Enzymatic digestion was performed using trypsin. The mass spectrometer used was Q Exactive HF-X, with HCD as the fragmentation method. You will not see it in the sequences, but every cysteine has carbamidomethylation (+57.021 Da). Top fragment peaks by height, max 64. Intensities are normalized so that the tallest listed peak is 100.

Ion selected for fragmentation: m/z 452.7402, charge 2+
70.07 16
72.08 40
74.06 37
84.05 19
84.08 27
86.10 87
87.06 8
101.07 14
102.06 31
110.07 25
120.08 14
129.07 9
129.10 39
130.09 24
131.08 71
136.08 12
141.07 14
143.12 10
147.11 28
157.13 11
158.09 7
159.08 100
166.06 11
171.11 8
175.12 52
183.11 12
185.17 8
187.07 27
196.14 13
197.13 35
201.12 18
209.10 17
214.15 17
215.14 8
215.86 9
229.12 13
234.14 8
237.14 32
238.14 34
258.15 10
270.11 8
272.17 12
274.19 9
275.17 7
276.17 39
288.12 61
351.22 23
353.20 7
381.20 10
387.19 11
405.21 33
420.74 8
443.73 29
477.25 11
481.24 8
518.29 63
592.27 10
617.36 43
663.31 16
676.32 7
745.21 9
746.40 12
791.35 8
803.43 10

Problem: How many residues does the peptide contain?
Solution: A total of 8 residues.

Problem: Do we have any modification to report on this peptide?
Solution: No.

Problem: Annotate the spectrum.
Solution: 72.08 is immonium V | 74.06 is a1 | 84.05 is immonium E-H2O | 86.10 is immonium L/I | 102.06 is immonium E | 131.08 is a2 | 141.07 is b2-H2O | 158.09 is y1-NH3 | 159.08 is b2 | 175.12 is y1 | 187.07 is internal-GE | 201.12 is internal-EV-CO | 229.12 is internal-EV | 270.11 is b3-H2O | 276.17 is y2 | 288.12 is b3 | 387.19 is b4 | 405.21 is y3 | 518.29 is y4 | 617.36 is y5 | 746.40 is y6 | 803.43 is y7

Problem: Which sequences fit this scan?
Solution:
1. TGEVIETR, near certain

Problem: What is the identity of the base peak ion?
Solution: The identity of the m/z 159.08 peak is b2: the first 2 residues (TG), charge 1+.

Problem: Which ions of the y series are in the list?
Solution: y1, y2, y3, y4, y5, y6 and y7.

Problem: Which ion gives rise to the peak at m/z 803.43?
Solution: The m/z 803.43 peak is y7, meaning the last 7 residues (GEVIETR), charge 1+.

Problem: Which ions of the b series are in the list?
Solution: b2, b3 and b4.